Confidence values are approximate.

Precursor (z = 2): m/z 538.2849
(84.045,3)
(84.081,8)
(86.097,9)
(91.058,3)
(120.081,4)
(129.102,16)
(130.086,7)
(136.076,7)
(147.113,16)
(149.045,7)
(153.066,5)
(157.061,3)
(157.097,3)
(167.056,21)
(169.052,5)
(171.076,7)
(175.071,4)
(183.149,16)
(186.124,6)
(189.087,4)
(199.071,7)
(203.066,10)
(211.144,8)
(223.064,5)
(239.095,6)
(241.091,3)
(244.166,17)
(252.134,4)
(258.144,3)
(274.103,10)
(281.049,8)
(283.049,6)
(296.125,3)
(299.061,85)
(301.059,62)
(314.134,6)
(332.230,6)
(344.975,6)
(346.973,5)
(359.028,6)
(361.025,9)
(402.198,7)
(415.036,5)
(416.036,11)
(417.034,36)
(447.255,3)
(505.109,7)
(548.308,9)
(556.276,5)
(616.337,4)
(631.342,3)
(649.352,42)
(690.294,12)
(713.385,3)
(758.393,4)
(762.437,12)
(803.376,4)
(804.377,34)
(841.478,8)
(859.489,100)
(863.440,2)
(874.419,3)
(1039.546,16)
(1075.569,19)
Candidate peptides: {"(fo)-STPITTDGKK": 0.50, "S(fo)TPITTDGKK": 0.25, "ST(fo)PITTDGKK": 0.10}
The peaks do not settle the modification site.
Precursor neutral mass: 1074.555 Da
Fragment ions (best match):
| m/z | ion |
|---|---|
| 84.081 | immonium K-NH3 |
| 86.097 | immonium L/I |
| 129.102 | y1-H2O |
| 130.086 | y1-NH3 |
| 147.113 | y1 |
| 189.087 | a2 |
| 199.071 | b2-H2O |
| 274.103 | internal TDG |
| 296.125 | b3-H2O |
| 314.134 | b3 |
| 332.230 | y3 |
| 402.198 | internal TDGK |
| 447.255 | y4 |
| 548.308 | y5 |
| 631.342 | y6-H2O |
| 649.352 | y6 |
| 762.437 | y7 |
| 841.478 | y8-H2O |
| 859.489 | y8 |
| 1075.569 | parent |

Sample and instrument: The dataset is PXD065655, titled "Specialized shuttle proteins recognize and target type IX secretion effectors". Species of origin: Flavobacterium johnsoniae. Recorded for this sample: strain: CJ1827 (streptomycin-resistant derivative of ATCC 17061); material: cell lysate; medium: Casitone Yeast Extract (CYE); extract: anti-GFP co-immunoprecipitation after DSSO cross-linking. The digesting enzyme was trypsin. Mass spectrometer: Q Exactive Plus. Fragment peaks have been charge-reduced to 1+ wherever their charge could be determined.